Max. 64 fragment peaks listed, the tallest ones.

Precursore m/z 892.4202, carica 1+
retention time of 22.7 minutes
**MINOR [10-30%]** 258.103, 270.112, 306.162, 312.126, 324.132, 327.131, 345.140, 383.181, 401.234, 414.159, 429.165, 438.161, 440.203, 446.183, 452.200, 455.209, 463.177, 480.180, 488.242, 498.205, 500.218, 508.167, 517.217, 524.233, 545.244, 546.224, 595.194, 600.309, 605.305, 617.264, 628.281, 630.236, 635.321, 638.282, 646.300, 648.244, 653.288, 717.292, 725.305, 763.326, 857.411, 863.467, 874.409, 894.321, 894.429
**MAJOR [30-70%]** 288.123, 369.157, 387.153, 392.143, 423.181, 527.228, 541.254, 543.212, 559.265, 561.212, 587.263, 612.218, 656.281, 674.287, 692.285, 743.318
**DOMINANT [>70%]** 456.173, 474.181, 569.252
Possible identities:
- TADGESLSI, 55%
- GEAESISSL, 35%
Identified fragments (best match): 288.123 [b3], 327.131 [b4-H2O], 345.140 [b4], 401.234 [y4-H2O], 446.183 [a5], 456.173 [b5-H2O], 474.181 [b5], 543.212 [b6-H2O], 561.212 [b6], 605.305 [y6], 646.300 [a7], 656.281 [b7-H2O], 674.287 [b7], 743.318 [b8-H2O], 874.409 [precursor-H2O]

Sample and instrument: The sample analysed here came from Homo sapiens. Experimental condition: material: pleural effusion cells; clinical group: epithelioid malignant pleural mesothelioma; extract: HLA class I peptides (W6/32 immunoprecipitation). Enzyme: none (no digestion step). Run on Bruker Daltonics timsTOF series.